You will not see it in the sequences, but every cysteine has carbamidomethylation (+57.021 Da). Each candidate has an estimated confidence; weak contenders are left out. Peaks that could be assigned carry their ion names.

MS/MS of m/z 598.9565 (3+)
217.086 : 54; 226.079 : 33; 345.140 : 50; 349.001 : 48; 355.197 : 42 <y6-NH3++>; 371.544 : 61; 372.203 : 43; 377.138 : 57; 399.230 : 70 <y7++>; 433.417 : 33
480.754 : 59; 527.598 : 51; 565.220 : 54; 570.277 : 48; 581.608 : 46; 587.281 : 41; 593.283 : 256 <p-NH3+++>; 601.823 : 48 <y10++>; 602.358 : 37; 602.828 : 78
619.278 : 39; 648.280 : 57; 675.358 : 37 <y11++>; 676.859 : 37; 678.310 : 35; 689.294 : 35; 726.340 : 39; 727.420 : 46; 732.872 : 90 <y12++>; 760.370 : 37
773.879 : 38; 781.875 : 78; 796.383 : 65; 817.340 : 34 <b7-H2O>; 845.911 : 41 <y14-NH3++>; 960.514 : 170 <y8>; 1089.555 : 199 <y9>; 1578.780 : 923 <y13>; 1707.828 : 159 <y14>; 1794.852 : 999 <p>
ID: SENDFLEYAELISHK 0.99
PTMs: none | Molecular formula: C80H119N19O28 | Theoretical neutral mass: 1793.8472 Da | Error: +0.3 ppm | Explained intensity: 70% | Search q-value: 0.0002 | Precursor neutral mass: 1793.848 Da

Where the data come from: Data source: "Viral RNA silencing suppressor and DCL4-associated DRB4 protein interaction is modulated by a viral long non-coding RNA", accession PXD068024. The sample was sourced from Nicotiana benthamiana. Sample details: material: leaf; treatment: TurboID-EYFP-p14 (bait); extract: streptavidin enrichment of biotinylated proteins; dose: 200 µM biotin; time: 40 h post-infiltration plus 6 h biotin; method: timsTOF Pro 2, DDA. Proteolytic enzyme: trypsin.